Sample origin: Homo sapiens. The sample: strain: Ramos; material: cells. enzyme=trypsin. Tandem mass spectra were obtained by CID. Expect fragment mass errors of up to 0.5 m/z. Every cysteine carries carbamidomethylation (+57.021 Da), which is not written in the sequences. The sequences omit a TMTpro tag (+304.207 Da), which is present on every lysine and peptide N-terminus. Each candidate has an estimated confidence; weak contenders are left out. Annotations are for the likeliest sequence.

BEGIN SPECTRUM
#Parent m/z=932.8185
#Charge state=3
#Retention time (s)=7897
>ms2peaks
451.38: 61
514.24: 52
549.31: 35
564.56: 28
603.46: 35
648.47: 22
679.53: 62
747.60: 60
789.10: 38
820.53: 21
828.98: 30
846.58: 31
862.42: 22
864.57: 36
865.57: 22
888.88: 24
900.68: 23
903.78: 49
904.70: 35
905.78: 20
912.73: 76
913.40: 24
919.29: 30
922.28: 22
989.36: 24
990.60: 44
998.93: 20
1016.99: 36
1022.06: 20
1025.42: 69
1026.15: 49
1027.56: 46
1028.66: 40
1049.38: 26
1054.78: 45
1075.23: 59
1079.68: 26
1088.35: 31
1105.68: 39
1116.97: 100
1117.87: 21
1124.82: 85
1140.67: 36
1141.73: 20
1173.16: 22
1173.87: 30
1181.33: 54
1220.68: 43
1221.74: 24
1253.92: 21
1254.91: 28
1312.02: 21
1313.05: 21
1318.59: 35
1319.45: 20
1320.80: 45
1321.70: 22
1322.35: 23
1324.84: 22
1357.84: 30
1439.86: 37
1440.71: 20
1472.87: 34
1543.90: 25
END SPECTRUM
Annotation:
549.31: y4
648.47: y5
747.60: y6
862.42: y7
990.60: y8
1105.68: y9
1220.68: y10
1357.84: y11
679.53: y11++
1472.87: y12
1543.90: y13
828.98: y14++
603.46: b3
864.57: b5
1027.56: b6
1140.67: b7
1253.92: b8
1324.84: b9
1439.86: b10
789.10: b11++
1025.42: b15++
1075.23: b16++
1124.82: b17++
1181.33: b18++
1254.91: b19++
1312.02: b20++
846.58: b12++ or b5-H2O
865.57: b5 13C
1141.73: b7 13C
1221.74: y10 13C
1440.71: b10 13C
Interpretation: NIAFNYILADHDDQDVVLFNR
How sure: 0.99
Other contenders: none
Modifications: only the fixed ones
Molecular formula: C120[13C]7H191N31[15N]2O38
Calculated monoisotopic mass: 2795.4203 Da
Precursor mass error: +4.8 ppm
Intensity explained: 51%
Backbone bonds with an ion: 17 of 20
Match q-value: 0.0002
Observed mass: 2795.434 Da